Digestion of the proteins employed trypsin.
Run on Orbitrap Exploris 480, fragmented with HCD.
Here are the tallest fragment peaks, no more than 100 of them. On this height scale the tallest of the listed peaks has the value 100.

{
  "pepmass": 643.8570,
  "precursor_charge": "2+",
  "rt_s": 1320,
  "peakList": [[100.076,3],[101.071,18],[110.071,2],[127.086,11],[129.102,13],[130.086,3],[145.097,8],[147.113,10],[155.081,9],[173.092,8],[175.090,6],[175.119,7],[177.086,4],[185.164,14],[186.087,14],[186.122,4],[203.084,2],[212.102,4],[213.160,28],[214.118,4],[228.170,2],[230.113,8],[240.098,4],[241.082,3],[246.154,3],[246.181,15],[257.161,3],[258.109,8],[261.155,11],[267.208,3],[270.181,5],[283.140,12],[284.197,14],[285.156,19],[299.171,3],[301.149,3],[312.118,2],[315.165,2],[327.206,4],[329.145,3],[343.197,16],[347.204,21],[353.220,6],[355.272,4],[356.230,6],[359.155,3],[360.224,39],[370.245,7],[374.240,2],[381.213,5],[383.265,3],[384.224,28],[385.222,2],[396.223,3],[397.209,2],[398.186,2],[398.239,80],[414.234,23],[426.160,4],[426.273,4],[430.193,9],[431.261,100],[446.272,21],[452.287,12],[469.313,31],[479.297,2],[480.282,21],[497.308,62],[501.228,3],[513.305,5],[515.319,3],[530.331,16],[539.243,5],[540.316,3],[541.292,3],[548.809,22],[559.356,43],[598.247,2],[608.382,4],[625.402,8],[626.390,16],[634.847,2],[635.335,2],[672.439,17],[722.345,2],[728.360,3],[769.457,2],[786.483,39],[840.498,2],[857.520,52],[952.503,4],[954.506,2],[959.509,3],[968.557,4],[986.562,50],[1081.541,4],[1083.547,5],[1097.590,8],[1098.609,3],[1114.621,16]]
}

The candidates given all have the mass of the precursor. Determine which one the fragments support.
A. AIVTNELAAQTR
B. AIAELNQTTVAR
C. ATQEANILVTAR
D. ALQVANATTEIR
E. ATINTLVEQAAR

ATQEANILVTAR, labeled C. b and y ions that find a matching peak: 2 for A, 3 for B, 15 for C, 1 for D and 4 for E.

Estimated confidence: 99%
Fragment assignments:
101.071 → Q immonium
145.097 → a2
155.081 → b2-H2O
173.092 → b2
175.119 → y1
246.154 → y2
283.140 → b3-H2O
299.171 → int(ANI)
301.149 → b3
329.145 → int(QEA)
347.204 → y3
359.155 → int(TQE)
430.193 → b4
446.272 → y4
501.228 → b5
548.809 → y10-H2O(2+)
559.356 → y5
598.247 → b6-NH3
634.847 → precursor-H2O(2+)
672.439 → y6
728.360 → b7
769.457 → y7-NH3
786.483 → y7
840.498 → y8-NH3
857.520 → y8
968.557 → y9-H2O
986.562 → y9
1097.590 → y10-NH3
1114.621 → y10